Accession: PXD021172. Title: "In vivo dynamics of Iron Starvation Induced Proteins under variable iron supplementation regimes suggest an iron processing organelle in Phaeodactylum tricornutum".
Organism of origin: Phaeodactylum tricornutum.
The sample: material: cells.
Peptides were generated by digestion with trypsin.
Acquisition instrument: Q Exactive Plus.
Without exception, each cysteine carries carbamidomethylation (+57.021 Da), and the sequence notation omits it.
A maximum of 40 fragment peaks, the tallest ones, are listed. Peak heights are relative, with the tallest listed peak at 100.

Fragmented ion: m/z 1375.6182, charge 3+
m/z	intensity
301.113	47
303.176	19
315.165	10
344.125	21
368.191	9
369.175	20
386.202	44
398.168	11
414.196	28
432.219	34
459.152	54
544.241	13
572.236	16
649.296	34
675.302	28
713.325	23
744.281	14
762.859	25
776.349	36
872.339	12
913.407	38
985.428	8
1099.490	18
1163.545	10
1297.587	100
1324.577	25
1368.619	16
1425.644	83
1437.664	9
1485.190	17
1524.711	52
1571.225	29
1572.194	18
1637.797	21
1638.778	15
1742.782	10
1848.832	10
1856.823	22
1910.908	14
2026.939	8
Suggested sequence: AGGDLPMDDIGDATNEEVEGLDCLIVGAPTWHTGADEQR (fairly high, 90%)
Modified residues: only the fixed ones | Precursor mass error: -1.2 ppm | Matched intensity: 76% | Backbone bonds with an ion: 16 of 38 | Residues whose order the peaks leave open: A1-D4, P6-D9, G11-D22, C23-L24, P29-T30, G34-D36, Q38-R39
Fragment assignments:
303.176	y2
432.219	y3
675.302	y6
776.349	y7
913.407	y8
1099.490	y9
1297.587	y11
649.296	y11++
1368.619	y12
1425.644	y13
713.325	y13++
1524.711	y14
762.859	y14++
1637.797	y15
1910.908	y17
301.113	b4
414.196	b5
872.339	b9
985.428	b10
386.202	a5
344.125	internal PMD
459.152	internal PMDD
572.236	internal PMDDI